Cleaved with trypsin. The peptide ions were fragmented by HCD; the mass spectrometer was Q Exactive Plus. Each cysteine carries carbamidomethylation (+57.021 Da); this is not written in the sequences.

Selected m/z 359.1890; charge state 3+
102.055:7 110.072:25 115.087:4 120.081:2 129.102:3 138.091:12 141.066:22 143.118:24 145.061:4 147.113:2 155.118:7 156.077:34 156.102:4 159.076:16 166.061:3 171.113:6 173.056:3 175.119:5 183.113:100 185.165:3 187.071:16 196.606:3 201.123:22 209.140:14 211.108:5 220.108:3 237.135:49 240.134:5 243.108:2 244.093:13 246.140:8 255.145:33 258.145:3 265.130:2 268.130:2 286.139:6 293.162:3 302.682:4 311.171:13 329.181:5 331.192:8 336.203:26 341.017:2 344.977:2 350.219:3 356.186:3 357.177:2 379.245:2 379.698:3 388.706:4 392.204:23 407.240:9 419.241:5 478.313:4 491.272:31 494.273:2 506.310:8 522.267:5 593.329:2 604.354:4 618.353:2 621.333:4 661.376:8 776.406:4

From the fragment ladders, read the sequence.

The precursor's neutral mass is 1074.545 Da, given m/z 359.1890 and charge 3+.

From a start of water plus a proton (19.018), the y ions read from the C-terminal end:
y1 156.077: +137.059 = H
y2 255.145: +99.068 = V
y3 392.204: +137.059 = H
y4 491.272: +99.068 = V
y5 604.354: +113.082 = L/I
y6 661.376: +57.022 = G
y7 776.406: +115.030 = D
Remainder from the last y ion to MH+: 299.15 = a gap that may be L/I + W (this step gives no order)

These steps get as far as [gap 299.15]DGLVHVH, leaving the gaps open. Leu and Ile weigh the same, so both are written L.

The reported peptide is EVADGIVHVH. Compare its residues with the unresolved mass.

EVA accounts for the 299.15 gap (calc. 299.148).
Peptide mass: 1074.546 Da (calculated).

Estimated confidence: 0.99
Fragment annotation: 237.135: y2-H2O, 156.077: y1, 255.145: y2, 491.272: y4, 336.203: internal-VHV, 110.072: imm H, 392.204: y3, 201.123: a2, 244.093: internal-ADG, 407.240: internal-GIVH, 331.192: y6²⁺, 246.140: y4²⁺, 661.376: y6, 102.055: a1, 286.139: internal-VAD, 211.108: b2-H2O, 388.706: y7²⁺, 604.354: y5, 776.406: y7, 302.682: y5²⁺, 196.606: y3²⁺, 350.219: internal-IVH, 379.698: y7-H2O²⁺, 357.177: internal-ADGI